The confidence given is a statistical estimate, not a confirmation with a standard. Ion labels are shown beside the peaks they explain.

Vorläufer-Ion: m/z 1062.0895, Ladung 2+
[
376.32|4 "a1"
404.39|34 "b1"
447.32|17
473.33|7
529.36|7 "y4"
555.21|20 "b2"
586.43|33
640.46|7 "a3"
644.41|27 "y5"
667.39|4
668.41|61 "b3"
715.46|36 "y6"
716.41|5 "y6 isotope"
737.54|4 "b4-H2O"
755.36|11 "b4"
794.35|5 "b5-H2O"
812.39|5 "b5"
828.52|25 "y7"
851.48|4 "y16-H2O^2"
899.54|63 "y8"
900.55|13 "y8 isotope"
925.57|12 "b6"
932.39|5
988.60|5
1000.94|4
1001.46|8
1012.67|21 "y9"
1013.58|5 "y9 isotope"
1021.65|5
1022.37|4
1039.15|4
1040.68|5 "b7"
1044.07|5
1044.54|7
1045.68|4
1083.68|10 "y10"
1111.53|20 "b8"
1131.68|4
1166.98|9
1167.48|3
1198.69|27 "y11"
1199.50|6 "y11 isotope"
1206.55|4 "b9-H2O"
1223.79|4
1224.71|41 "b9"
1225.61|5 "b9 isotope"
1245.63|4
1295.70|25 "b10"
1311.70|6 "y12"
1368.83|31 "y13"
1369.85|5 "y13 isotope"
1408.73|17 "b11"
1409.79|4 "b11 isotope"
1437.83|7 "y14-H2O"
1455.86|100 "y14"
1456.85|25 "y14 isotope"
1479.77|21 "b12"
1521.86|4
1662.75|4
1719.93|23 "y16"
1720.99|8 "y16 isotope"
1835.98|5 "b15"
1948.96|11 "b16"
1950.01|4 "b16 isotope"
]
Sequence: [TMTpro]-VC[Trioxidation]LSGLDAIALADQLIR
Reliability: 90%
Other contenders: none
Modified residues: a TMTpro tag on the N-terminus and trioxidation on C2
Formula: C85[13C]7H160N22[15N]2O30S
Explained intensity: 84%
Order not shown by the fragments: Q14-L15

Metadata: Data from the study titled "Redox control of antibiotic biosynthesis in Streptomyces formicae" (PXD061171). The sample was sourced from Streptomyces formicae. The proteins had been digested by trypsin. Acquired on Orbitrap Eclipse with CID. Fragment m/z values are accurate only to about 0.5.